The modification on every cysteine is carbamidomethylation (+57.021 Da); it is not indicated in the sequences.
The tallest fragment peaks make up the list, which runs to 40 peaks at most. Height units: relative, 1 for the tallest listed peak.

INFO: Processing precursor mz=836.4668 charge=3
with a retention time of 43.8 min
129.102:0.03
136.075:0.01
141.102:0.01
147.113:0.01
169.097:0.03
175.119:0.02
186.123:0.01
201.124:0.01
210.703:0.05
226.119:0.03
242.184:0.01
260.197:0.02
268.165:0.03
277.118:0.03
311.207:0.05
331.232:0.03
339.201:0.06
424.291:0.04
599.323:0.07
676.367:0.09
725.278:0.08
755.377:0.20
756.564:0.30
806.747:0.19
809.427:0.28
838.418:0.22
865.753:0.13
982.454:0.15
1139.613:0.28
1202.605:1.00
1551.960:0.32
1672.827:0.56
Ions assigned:
y1 +K 147.11
y2 +L 260.20
y3 +A 331.23
y6 +PM(ox)T 676.37
y11 1202.61
b3 +LGP 268.17
b4 +A 339.20
y1-18 129.10
y2-18 242.18
a4 311.21
int. GPA 226.12
Sequence: LGPALAAGNTVVLKPAEQTPM(ox)TALK
Reliability: strong, 90%
Runners-up: none close
Monoisotopic mass: 2506.3829 Da
Precursor error: -1.7 ppm
Matched intensity: 32%
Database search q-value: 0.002
Protein: Aldehyde dehydrogenase domain-containing protein (CHLRE_12g500150v5, A0A2K3D399)
Position in protein: 214-238
Residues the ladder does not order: L1-P3, L5-K14, P15-T19, P20-T22

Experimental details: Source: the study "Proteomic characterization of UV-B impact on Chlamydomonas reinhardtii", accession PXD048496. The sample derives from Chlamydomonas reinhardtii. The sample: material: cells, membrane-enriched pellet; treatment: control (UV-B blocked); time: 16 h; medium: High Salt Medium. Proteins were proteolysed with trypsin. The instrument in this experiment was Q Exactive HF.